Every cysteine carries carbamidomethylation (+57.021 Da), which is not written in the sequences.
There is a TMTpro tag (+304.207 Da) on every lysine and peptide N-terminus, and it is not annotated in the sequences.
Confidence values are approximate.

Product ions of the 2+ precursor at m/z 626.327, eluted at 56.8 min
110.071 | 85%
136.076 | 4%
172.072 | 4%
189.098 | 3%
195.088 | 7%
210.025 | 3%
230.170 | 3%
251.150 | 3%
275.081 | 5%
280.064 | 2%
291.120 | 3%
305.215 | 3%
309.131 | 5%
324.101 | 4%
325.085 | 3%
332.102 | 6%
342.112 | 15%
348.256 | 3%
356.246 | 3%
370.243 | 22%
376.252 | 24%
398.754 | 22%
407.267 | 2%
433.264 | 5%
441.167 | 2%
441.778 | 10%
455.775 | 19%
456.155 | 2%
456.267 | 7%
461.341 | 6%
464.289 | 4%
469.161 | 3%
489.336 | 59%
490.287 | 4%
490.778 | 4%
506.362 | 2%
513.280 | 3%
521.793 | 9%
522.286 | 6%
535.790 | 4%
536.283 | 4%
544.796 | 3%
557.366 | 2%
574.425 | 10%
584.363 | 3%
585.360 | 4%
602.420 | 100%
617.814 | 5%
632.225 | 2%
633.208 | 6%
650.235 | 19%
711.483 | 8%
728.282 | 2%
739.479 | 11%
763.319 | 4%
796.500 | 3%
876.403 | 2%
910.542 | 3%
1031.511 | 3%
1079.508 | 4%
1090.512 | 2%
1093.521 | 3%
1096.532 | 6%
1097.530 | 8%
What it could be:
#1 ALLHGNCY | 99%
Modifications: only the fixed ones
Chemical formula: C49[13C]7H87N13[15N]2O15S
Intensity explained: 79%
Cleavages seen: 7 of 7
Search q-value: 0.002
Protein match: Carnitine O-palmitoyltransferase 1, muscle isoform (Cpt1b, Q924X2)
Residues: 442-449
Protein's organism: Mus musculus
Measured neutral mass: 1250.639 Da
Matched peaks:
H immonium 110.071
Y immonium 136.076
int GN 172.072
int HG 195.088
int LH 251.150
int NC 275.081
tag ion 305.215
int HGN 309.131
y2-H2O 324.101
int GNC 332.102
y2 342.112
a1 348.256
b4^2 370.243
b1 376.252
b5^2 398.754
b6^2 455.775
y3 456.155
a2 461.341
int HGNC 469.161
b2 489.336
b7^2 535.790
a3 574.425
b3 602.420
parent-NH3^2 617.814
y5-NH3 633.208
y5 650.235
a4 711.483
b4 739.479
y6 763.319
b5 796.500
y7 876.403
b6 910.542

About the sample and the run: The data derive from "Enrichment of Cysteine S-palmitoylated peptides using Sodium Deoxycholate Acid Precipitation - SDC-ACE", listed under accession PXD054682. Species listed for the study: Acyrthosiphon pisum and Mus musculus. Sample details: material: tissue membrane protein fraction (pooled TMT mix of six tissues); tmt channels: kidney, heart, brain, liver, brown adipose tissue, white adipose tissue (2 replicates each), tissue mixture; extract: SDC-ACE enriched de-palmitoylated peptides; method: TMTpro labelling, high pH RP fractionation, Orbitrap Exploris 480, HCD; fraction: high pH fraction 04. The proteins underwent trypsin digestion. MS2 fragmentation method: HCD.